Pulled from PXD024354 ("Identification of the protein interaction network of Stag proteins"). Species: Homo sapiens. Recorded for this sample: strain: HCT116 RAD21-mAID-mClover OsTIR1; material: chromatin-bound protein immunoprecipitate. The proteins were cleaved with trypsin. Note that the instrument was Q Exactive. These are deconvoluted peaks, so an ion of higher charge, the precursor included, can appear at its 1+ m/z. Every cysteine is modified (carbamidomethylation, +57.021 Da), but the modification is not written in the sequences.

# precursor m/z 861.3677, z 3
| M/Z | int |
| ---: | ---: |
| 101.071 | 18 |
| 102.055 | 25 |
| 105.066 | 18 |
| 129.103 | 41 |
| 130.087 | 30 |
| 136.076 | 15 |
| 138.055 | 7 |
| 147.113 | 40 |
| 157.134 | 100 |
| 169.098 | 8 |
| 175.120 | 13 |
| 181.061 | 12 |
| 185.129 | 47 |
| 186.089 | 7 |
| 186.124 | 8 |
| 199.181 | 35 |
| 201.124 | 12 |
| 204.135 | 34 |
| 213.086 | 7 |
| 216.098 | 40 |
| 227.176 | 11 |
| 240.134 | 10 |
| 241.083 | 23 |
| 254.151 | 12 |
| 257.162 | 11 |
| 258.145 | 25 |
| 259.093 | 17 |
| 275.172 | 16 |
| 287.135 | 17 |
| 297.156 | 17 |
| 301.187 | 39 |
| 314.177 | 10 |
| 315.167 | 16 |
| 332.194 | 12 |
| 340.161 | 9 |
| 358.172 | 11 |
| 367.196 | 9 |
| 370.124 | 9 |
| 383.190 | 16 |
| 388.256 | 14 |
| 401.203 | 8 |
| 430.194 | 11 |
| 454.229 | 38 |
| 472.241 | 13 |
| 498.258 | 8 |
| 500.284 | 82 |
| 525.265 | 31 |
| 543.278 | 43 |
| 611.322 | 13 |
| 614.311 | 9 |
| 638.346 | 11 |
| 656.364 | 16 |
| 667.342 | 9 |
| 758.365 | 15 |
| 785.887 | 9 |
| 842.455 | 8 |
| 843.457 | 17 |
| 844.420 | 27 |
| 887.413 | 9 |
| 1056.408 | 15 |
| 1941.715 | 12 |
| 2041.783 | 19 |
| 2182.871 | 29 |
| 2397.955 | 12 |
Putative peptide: ALSQAAVEEEEEEEEEEEPAQGK + a sodium ion in place of a proton (+21.982 Da) (site open)
How sure: 0.90
Alternatives: none
Source protein: RRP12-like protein (RRP12, Q5JTH9)
Position in protein: 1047-1069
Species: Homo sapiens
Precursor neutral mass: 2581.081 Da
Identified fragments:
a2 157.13
y5 500.28
b2 185.13
y1-18 129.10
y1 147.11
int(SQ) 216.10
b5-17 454.23
y2 204.14
b6-17 525.27
y1-17 130.09
y19 2182.87
immonium E 102.06
int(EE-18) 241.08
immonium Q 101.07
int(PAQ) 297.16
int(EE) 259.09
int(SQA) 287.14
b4-17 383.19
y6^2 315.17
y7 758.37
y6-18 611.32
y21 2397.96
b3-18 254.15
y3 332.19
int(LS) 201.12
y16 1941.72
int(SQAA) 358.17
y8 887.41
int(PA) 169.10
y2-18 186.12
int(QG) 186.09